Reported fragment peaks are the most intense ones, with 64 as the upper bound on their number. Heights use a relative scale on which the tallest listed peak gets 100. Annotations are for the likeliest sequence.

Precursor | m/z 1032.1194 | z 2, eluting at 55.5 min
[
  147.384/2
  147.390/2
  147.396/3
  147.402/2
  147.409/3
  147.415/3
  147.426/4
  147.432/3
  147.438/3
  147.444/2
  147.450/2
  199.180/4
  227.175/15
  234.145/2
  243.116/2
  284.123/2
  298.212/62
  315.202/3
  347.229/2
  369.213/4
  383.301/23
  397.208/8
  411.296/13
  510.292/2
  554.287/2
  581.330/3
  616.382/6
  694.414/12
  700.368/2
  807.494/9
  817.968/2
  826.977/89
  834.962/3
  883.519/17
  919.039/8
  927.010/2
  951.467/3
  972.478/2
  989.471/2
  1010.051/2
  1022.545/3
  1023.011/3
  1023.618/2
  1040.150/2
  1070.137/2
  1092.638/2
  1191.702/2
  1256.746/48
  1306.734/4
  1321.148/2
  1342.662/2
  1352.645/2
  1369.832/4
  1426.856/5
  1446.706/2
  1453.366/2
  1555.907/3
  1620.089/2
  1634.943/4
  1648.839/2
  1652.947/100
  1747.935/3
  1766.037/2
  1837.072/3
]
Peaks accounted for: 234.15 [y2 +SK]; 347.23 [y3 +L]; 1256.75 [y11]; 1369.83 [y12 +I]; 1426.86 [y13 +G]; 1555.91 [y14 +E]; 1652.95 [y15 +P]; 826.98 [y15++]; 1766.04 [y16 +I]; 883.52 [y16++]; 1837.07 [y17 +A]; 919.04 [y17++]; 227.18 [b2 +LI]; 298.21 [b3 +A]; 411.30 [b4 +I]; 694.41 [b7 +PEG]; 807.49 [b8 +I]; 1634.94 [y15-H2O]; 817.97 [y15-H2O++]; 199.18 [a2]; 383.30 [a4]; 1023.62 [precursor-NH3++]; 284.12 [int. PEG]; 397.21 [int. IPEG]
Peptide call: LIAIPEGIPIETKILDLSK
Match confidence: 0.99
Could also be: n/a
Mods: none
Molecular formula: C96H167N21O28
Matched intensity: 81%
Cleavages seen: 9 of 18
Neutral mass: 2062.224 Da

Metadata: Sample conditions: run type: standard. Fragmentation used: HCD. Material: synthetic peptides.